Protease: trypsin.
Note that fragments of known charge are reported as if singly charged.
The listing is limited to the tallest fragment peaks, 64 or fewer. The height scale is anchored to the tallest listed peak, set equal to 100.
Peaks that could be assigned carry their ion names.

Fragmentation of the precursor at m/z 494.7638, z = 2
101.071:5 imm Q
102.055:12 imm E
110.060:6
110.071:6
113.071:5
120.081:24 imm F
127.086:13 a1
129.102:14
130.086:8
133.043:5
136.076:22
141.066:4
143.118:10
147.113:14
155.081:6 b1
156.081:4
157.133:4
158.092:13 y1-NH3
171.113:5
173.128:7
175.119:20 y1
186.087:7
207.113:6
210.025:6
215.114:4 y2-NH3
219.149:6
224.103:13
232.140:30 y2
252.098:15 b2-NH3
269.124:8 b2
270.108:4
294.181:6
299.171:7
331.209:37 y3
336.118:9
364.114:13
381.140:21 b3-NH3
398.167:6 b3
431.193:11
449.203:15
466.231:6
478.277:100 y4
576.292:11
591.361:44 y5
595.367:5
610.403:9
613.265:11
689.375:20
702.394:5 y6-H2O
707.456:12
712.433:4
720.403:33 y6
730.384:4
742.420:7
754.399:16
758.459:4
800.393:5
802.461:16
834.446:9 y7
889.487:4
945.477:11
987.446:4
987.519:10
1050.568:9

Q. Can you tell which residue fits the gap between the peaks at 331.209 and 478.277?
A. For a gap of 147.068, the match is phenylalanine (F), with residue mass 147.068.

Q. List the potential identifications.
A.
1. [Delta:H(2)C(2)]-QNELFVGR (90%)

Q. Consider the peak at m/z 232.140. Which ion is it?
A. Identity of m/z 232.140: y2 - the last 2 residues (GR), charge 1+.

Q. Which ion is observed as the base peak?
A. The peak at m/z 478.277 is y4: the last 4 residues (FVGR), charge 1+.

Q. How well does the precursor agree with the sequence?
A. m/z calculated: 494.7642. Resulting error: -0.7 ppm.